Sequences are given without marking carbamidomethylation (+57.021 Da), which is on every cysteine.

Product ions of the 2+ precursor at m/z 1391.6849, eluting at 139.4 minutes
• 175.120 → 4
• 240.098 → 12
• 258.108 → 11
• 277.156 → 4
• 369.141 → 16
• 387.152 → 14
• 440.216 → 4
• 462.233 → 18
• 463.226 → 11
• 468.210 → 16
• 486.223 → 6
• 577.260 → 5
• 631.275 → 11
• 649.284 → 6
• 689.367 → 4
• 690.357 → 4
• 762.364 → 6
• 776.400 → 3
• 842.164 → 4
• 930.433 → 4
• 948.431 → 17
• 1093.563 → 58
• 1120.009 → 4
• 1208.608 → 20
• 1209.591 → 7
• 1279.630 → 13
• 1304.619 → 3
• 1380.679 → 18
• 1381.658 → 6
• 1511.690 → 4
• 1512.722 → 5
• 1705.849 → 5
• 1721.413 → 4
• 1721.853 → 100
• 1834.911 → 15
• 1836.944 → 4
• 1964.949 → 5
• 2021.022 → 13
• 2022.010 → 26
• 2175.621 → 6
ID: EQEVYLGEIPLMTAN[+0.9840]GSFIINGTER - 0.90; alternatively EQEVYLGEIPLMTANGSFIIN[+0.9840]GTER - 0.10
These differ only in where the modification sits.
Modified residues: deamidation on N15; Chemical formula: C122H192N30O42S; Calculated monoisotopic mass: 2781.3531 Da; Error: +0.8 ppm; Cleavages seen: 15 of 24; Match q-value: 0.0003; From protein: DNA-directed RNA polymerase subunit beta (rpoB, Q6MJ09); Residues: 137-161; Precursor neutral mass: 2781.355 Da; Residues the ladder does not order: E1-Q2, G7-E8, P10-L11, G16-I19, I20-N21, G22-E24
Fragment annotation, assuming the first:
175.120 y1
240.098 b2-H2O
258.108 b2
277.156 internal YL
369.141 b3-H2O
387.152 b3
462.233 y4
468.210 b4-H2O
486.223 b4
631.275 b5-H2O
649.284 b5
689.367 y6
762.364 b6
930.433 b8-H2O
948.431 b8
1093.563 y10
1208.608 y11
1279.630 y12
1380.679 y13
1511.690 y14
1721.853 y16
1834.911 y17
2021.022 y19
2022.010 y19 13C

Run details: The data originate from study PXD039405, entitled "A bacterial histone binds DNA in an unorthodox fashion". The sample: organism: Bdellovibrio bacteriovorus; material: cells; extract: whole cell extract; method: Q Exactive, HCD, 120 min gradient. Protein cleavage by trypsin. The spectra were recorded with HCD fragmentation.